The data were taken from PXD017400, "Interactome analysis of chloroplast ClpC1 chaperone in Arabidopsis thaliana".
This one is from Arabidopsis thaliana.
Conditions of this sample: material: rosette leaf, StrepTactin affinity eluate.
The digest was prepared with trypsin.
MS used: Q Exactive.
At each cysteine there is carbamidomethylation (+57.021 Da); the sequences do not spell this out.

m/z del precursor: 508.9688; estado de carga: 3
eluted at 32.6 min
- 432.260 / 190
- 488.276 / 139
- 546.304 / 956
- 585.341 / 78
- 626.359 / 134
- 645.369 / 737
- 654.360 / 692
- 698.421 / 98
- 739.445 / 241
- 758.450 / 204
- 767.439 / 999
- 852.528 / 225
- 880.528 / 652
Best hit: TRPLGELLVNSLGR [90%]
Monoisotopic mass: 1523.8784 Da | Precursor error: +4.1 ppm | Cleavages seen: 5 of 13 | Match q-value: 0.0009 | Measured neutral mass: 1523.885 Da | Order taken from the database: T1-E6, S11-R14
What each peak is:
- 432.260 / 190 <y4>
- 488.276 / 139 <unknown>
- 546.304 / 956 <y5>
- 585.341 / 78 <unknown>
- 626.359 / 134 <unknown>
- 645.369 / 737 <y6>
- 654.360 / 692 <b6>
- 698.421 / 98 <unknown>
- 739.445 / 241 <a7>
- 758.450 / 204 <y7>
- 767.439 / 999 <b7>
- 852.528 / 225 <a8>
- 880.528 / 652 <b8>